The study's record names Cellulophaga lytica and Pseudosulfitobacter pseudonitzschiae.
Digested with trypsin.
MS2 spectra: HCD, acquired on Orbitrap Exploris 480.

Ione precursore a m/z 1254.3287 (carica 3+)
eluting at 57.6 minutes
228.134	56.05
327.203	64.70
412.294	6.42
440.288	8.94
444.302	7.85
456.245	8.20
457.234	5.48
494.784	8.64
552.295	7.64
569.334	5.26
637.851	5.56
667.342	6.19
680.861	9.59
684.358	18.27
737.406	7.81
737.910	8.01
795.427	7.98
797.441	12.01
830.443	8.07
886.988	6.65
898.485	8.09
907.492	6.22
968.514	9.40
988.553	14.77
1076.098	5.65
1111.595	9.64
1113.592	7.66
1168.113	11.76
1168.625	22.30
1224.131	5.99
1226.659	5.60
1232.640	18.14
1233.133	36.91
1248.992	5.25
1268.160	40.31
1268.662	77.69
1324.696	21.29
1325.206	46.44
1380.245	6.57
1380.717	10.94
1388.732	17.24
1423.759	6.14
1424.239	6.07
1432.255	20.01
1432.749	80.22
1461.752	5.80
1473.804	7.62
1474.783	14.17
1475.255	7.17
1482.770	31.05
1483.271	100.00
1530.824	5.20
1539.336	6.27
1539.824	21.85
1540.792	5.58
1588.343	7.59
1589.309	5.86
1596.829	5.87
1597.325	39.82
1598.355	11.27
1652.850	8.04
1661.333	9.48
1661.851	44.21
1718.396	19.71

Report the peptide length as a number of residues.
The peptide has 35 residues.

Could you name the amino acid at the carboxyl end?
Arginine, i.e. R.

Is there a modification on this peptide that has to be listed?
Nope.

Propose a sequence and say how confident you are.
LNVIEDLTSQLAENATIYLADISGLDAVATSDLRR
Confidence in the match: firm, 99%

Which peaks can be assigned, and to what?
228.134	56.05 b2
327.203	64.70 b3
412.294	6.42 a4
440.288	8.94 b4
444.302	7.85 y3
456.245	8.20 int NVIE
457.234	5.48 int VIED
494.784	8.64 y9^2
552.295	7.64 y10^2
569.334	5.26 b5
637.851	5.56 n/a
667.342	6.19 b6-NH3
680.861	9.59 y13^2
684.358	18.27 b6
737.406	7.81 y14^2
737.910	8.01 y14^2 M+1
795.427	7.98 n/a
797.441	12.01 b7
830.443	8.07 y16^2
886.988	6.65 y17^2
898.485	8.09 b8
907.492	6.22 n/a
968.514	9.40 y18^2
988.553	14.77 y9
1076.098	5.65 n/a
1111.595	9.64 n/a
1113.592	7.66 b10
1168.113	11.76 y22^2
1168.625	22.30 y22^2 M+1
1224.131	5.99 y23-NH3^2
1226.659	5.60 b11
1232.640	18.14 y23^2
1233.133	36.91 y23^2 M+1
1248.992	5.25 n/a
1268.160	40.31 y24^2
1268.662	77.69 y24^2 M+1
1324.696	21.29 y25^2
1325.206	46.44 y25^2 M+1
1380.245	6.57 n/a
1380.717	10.94 n/a
1388.732	17.24 y26^2
1423.759	6.14 n/a
1424.239	6.07 n/a
1432.255	20.01 y27^2
1432.749	80.22 n/a
1461.752	5.80 n/a
1473.804	7.62 y14
1474.783	14.17 n/a
1475.255	7.17 n/a
1482.770	31.05 y28^2
1483.271	100.00 y28^2 M+1
1530.824	5.20 y29-NH3^2
1539.336	6.27 y29^2
1539.824	21.85 n/a
1540.792	5.58 b14
1588.343	7.59 n/a
1589.309	5.86 n/a
1596.829	5.87 y30^2
1597.325	39.82 n/a
1598.355	11.27 n/a
1652.850	8.04 y31-NH3^2
1661.333	9.48 y31^2
1661.851	44.21 n/a
1718.396	19.71 n/a

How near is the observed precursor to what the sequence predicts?
The error is +3.0 ppm relative to the theoretical m/z of 1254.3250.

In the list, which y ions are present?
y3, y9, y10, y13, y14, y16, y17, y18, y22, y23, y24, y25, y26, y27, y28, y29, y30 and y31.